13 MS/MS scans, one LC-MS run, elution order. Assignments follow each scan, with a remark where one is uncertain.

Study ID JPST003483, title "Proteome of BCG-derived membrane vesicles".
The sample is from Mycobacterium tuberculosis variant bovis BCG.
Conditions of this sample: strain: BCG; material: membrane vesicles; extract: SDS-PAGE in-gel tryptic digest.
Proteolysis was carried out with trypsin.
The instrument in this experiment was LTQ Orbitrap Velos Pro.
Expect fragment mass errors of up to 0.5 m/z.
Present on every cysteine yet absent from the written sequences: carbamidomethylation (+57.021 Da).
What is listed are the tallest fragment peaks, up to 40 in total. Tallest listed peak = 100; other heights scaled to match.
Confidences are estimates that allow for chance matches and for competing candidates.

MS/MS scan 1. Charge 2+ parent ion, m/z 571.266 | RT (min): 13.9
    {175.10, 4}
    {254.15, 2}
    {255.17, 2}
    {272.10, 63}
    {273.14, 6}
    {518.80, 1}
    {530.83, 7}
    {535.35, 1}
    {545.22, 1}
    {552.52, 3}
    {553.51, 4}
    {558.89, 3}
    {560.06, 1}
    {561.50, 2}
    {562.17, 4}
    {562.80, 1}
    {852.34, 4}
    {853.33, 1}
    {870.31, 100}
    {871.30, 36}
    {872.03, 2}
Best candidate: TGTAEHGTDPR
Certainty: medium
Next best: -
Interpreted peaks: 175.10 = y1, 272.10 = y2, 870.31 = b9, 255.17 = y2-17, 852.34 = b9-18, 562.17 = p-18^2, 853.33 = b9-18+i, 871.30 = b9+i

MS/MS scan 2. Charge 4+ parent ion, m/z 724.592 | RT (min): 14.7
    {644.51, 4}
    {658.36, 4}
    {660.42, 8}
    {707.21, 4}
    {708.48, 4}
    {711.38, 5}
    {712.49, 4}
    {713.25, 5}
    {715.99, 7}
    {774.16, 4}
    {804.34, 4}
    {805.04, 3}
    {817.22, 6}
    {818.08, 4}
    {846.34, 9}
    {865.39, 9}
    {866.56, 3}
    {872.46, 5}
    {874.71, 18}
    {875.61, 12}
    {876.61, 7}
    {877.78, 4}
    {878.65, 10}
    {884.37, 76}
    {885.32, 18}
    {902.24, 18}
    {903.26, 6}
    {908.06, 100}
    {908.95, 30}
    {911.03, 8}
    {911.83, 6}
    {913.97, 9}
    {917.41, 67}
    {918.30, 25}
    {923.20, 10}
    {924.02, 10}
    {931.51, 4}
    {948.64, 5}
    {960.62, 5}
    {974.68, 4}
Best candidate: unknown

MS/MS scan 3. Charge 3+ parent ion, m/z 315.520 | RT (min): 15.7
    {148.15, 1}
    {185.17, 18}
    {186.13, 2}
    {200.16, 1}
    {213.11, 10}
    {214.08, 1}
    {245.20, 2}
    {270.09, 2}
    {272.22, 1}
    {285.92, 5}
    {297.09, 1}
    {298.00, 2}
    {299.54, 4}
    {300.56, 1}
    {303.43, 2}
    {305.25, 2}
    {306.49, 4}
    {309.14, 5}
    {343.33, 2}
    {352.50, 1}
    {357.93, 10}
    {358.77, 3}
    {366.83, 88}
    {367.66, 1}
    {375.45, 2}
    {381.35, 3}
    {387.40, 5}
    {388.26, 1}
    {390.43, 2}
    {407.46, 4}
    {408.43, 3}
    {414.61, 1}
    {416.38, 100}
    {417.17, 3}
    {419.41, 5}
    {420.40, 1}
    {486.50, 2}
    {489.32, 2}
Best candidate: IVDKVNKE
Certainty: high
Next best: -
Calculated monoisotopic mass: 943.5338 Da | Bonds covered: 3 of 7 | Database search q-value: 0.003
Interpreted peaks: 309.14 = y5^2, 366.83 = y6^2, 416.38 = y7^2, 213.11 = b2, 357.93 = y6-18^2, 185.17 = a2

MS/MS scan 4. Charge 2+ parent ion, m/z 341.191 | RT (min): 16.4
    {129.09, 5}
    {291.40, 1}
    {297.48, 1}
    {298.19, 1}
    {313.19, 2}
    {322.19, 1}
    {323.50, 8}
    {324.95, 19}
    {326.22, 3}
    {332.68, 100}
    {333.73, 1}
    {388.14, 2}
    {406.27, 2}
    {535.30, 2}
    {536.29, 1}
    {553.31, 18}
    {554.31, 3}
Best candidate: none found

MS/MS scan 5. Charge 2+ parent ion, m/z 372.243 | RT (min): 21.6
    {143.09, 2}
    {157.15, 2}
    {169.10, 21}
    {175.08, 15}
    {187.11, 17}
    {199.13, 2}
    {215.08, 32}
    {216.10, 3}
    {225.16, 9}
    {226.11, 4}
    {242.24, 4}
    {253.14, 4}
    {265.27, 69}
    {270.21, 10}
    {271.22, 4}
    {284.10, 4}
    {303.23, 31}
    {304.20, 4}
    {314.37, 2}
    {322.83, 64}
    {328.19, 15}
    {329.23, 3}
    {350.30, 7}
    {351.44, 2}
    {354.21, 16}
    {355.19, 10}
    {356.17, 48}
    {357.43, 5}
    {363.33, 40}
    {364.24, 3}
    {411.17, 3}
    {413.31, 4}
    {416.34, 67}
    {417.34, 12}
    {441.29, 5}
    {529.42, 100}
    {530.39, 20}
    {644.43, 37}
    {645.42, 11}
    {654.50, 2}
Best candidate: not identified

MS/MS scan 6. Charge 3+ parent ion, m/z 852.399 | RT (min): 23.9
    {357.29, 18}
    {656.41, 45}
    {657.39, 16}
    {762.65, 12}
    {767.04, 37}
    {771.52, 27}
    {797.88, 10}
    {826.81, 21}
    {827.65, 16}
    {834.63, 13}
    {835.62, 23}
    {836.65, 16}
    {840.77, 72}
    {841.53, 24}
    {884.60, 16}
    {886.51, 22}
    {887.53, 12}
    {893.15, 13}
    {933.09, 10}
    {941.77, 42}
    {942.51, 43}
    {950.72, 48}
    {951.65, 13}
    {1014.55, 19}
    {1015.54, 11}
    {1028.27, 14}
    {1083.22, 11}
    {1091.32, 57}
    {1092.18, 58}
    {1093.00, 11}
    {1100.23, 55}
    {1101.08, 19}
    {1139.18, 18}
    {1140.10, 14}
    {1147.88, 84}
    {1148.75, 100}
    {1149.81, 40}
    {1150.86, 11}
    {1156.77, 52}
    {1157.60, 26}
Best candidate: unassigned

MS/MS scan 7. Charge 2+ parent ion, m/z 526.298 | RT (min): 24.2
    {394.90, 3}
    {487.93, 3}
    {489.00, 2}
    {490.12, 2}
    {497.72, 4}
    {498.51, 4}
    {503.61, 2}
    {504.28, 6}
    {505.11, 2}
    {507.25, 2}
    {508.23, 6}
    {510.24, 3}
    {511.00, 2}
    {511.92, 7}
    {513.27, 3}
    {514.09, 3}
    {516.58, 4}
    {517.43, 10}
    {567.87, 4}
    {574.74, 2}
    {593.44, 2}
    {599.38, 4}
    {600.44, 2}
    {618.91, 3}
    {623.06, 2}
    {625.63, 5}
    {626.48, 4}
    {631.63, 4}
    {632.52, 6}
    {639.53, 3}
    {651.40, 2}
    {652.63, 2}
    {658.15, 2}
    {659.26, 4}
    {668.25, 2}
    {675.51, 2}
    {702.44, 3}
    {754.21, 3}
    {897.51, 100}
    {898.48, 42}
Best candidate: no reliable match

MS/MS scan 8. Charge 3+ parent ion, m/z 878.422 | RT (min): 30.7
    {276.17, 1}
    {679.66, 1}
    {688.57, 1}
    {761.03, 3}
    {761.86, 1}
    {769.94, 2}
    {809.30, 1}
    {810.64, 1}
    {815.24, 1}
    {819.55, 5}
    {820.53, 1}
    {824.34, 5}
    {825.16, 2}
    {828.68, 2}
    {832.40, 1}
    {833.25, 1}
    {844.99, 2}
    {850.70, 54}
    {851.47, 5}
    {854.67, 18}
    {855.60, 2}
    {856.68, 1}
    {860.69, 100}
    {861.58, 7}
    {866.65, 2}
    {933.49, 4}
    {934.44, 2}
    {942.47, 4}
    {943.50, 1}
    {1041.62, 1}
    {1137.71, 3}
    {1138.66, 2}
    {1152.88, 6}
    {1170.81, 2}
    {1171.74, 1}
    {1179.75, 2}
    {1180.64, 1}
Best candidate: no reliable match

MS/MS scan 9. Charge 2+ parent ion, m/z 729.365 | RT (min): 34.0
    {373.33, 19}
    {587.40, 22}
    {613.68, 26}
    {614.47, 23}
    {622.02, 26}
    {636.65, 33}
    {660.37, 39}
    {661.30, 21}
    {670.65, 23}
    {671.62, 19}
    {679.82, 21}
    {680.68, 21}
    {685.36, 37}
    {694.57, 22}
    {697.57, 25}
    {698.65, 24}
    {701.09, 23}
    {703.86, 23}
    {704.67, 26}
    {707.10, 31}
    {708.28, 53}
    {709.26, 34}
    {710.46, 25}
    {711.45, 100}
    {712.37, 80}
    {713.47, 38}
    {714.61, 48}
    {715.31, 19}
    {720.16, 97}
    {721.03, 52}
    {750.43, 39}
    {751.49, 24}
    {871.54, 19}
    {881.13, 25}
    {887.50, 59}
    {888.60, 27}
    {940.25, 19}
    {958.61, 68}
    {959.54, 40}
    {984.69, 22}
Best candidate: no reliable match

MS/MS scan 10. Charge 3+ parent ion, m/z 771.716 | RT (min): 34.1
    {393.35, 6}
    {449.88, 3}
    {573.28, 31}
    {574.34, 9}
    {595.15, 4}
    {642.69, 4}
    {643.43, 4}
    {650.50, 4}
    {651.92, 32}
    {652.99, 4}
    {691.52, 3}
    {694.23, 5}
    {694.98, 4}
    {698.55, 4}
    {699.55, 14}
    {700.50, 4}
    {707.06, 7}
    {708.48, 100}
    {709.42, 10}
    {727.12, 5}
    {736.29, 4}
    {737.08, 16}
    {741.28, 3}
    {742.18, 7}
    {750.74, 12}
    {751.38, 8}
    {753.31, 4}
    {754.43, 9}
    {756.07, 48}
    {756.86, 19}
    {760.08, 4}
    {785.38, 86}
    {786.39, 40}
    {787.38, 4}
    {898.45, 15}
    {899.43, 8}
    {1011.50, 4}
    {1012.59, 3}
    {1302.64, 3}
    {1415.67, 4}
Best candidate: [+42.0106]-M[+15.9949]VAAAGEPLNCQRANPEVTVK
Certainty: low
Next best: -
Interpreted peaks: 1415.67 = y12, 708.48 = y12^2, 785.38 = b8, 898.45 = b9, 699.55 = y12-18^2, 899.43 = b9+i

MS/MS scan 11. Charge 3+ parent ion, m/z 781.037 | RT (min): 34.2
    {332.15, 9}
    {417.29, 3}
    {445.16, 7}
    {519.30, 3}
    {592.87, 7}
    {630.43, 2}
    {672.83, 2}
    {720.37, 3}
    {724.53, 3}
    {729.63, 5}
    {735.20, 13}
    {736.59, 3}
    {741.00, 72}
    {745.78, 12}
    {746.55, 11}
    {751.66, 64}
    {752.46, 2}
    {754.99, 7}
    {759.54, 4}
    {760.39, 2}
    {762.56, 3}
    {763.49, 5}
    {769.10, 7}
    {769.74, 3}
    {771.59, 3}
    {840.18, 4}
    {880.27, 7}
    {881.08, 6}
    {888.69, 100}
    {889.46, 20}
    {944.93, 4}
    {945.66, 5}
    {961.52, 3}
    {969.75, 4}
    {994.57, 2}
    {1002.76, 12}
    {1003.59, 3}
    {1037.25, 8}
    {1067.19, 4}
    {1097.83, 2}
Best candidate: unassigned

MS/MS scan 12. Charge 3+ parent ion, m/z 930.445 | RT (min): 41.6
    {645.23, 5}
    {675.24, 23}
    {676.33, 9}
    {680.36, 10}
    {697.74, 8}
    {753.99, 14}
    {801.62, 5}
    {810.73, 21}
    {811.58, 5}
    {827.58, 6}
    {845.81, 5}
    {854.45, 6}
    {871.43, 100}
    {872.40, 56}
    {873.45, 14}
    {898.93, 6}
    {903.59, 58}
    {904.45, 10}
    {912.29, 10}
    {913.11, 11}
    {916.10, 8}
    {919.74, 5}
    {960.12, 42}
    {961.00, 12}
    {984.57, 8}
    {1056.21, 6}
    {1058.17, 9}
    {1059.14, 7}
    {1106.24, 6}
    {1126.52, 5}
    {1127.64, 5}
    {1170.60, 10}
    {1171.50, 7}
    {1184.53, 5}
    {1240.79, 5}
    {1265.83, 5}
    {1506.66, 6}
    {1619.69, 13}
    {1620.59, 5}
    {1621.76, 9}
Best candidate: STGGEFTPGSEVDELIWLPVPDAMNK
Certainty: fairly high
Next best: -
Calculated monoisotopic mass: 2788.3266 Da | Bonds covered: 8 of 25 | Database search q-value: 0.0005
Interpreted peaks: 675.24 = y6, 871.43 = y8, 984.57 = y9, 1170.60 = y10, 1106.24 = y20^2, 680.36 = b7, 697.74 = b14^2, 1506.66 = b15, 753.99 = b15^2, 1619.69 = b16, 810.73 = b16^2, 903.59 = b17^2, 960.12 = b18^2, 1058.17 = b20^2, 854.45 = y8-17, 801.62 = b16-18^2, 676.33 = y6+i, 872.40 = y8+i, 1171.50 = y10+i, 1620.59 = b16+i

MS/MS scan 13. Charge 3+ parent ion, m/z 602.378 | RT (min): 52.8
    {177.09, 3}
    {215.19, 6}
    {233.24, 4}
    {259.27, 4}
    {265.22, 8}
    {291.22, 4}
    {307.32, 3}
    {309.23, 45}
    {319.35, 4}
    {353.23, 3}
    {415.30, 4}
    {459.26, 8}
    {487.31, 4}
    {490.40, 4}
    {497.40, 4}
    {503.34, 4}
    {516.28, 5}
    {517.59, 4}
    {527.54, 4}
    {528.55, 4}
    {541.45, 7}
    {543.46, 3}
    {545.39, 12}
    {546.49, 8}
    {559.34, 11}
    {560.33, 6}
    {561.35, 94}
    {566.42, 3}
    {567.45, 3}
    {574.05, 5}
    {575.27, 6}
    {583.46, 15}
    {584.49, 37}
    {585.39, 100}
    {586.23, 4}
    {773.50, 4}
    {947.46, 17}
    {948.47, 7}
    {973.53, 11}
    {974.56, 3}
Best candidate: no confident match